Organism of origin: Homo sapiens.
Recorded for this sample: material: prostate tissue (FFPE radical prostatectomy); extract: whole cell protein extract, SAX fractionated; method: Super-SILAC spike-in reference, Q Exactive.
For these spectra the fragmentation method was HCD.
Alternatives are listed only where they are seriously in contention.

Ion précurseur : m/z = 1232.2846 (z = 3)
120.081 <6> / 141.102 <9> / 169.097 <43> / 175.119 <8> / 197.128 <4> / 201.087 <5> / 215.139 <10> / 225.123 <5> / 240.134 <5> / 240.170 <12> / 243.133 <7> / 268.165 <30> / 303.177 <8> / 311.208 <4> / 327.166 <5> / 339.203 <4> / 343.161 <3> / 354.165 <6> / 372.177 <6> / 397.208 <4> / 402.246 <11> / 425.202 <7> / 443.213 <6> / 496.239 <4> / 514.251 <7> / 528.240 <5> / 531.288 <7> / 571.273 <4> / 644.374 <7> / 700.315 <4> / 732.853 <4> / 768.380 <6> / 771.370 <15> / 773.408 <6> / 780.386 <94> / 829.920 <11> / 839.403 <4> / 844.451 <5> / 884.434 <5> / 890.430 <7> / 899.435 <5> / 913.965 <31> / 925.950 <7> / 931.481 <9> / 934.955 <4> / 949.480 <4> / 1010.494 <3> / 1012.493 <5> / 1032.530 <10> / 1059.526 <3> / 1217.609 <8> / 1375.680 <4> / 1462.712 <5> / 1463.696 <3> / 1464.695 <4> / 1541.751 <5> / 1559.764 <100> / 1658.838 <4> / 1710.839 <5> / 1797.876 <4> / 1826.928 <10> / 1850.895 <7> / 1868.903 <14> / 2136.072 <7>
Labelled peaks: imm. F = 120.081, internal-AP-CO = 141.102, internal-AP = 169.097, y1 = 175.119, internal-VP = 197.128, internal-EA = 201.087, a2 = 215.139, b2-H2O = 225.123, internal-APA = 240.134, b2 = 243.133, internal-PAV = 268.165, y2 = 303.177, internal-SAPA = 327.166, internal-APAV = 339.203, internal-PSGT = 343.161, b3-H2O = 354.165, b3 = 372.177, y3 = 402.246, b4-H2O = 425.202, b4 = 443.213, b5-H2O = 496.239, b5 = 514.251, internal-PSGTGQ = 528.240, y4 = 531.288, b6 = 571.273, y5 = 644.374, b7 = 700.315, b14++ = 732.853, y6 = 773.408, y15++ = 780.386, y16++ = 829.920, y7 = 844.451, b9 = 884.434, b17-H2O++ = 890.430, b17++ = 899.435, y18++ = 913.965, b18-H2O++ = 925.950, y8 = 931.481, b18++ = 934.955, y19++ = 949.480, b20-NH3++ = 1010.494, b10 = 1012.493, y9 = 1032.530, b21-H2O++ = 1059.526, y11 = 1217.609, y13 = 1375.680, y14 = 1462.712, b14 = 1464.695, y15-H2O = 1541.751, y15 = 1559.764, y16 = 1658.838, b16 = 1710.839, b17 = 1797.876, y18 = 1826.928, b18-H2O = 1850.895, b18 = 1868.903, b21 = 2136.072
Match: EIEAAGEALQSVHEVFSAPAVPSGTGQTSAELEVQR, probability 0.99
Formula: C158H252N44O58
Calculated monoisotopic mass: 3693.8122 Da
Intensity explained: 93%
Backbone bonds with an ion: 26 of 35
Residues whose order the peaks leave open: E1-I2, A8-L9, S11-E14, V15-F16, P19-A20, G24-T25, G26-Q27